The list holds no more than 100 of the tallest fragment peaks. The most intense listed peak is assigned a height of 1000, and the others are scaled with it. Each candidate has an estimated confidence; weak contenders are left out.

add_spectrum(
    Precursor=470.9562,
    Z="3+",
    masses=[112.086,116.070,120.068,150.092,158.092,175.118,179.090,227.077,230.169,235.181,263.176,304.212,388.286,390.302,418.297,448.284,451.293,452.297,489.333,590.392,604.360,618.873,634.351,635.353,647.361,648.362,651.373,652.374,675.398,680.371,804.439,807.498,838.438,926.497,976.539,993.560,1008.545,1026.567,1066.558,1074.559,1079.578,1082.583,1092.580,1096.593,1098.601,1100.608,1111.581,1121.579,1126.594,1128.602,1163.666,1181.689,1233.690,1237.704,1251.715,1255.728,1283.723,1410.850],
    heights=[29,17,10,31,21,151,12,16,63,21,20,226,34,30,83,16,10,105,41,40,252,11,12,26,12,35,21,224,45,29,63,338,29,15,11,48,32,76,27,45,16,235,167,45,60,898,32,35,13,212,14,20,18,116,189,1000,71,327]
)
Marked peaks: imm. R-NH3 112.086; y(1)-NH3 158.092; y(1) 175.118; y(2)²⁺ 304.212; a(1) 390.302; b(1) 418.297; b(2) 489.333; y(2)-NH3 590.392; b(3) 604.360; b(6)²⁺ 618.873; b(4) 675.398; b(5) 804.439; y(4) 807.498; y(6)-NH3 976.539; y(6) 993.560; p 1410.850
Best candidate: [+304.2071]-IADAEK[+304.2071]R
Confidence: 99%
Modified residues: a TMTpro tag on the N-terminus and a TMTpro tag on K6 | Elemental formula: C49[13C]14H109N13[15N]4O18 | Backbone bonds with an ion: 6 of 6 | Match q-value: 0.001 | Measured neutral mass: 1409.847 Da | Order not shown by the fragments: none

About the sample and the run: Protein digestion was performed with trypsin. The peptides were measured on Orbitrap Exploris 480. Charge deconvolution was applied to those fragments whose charge was readable.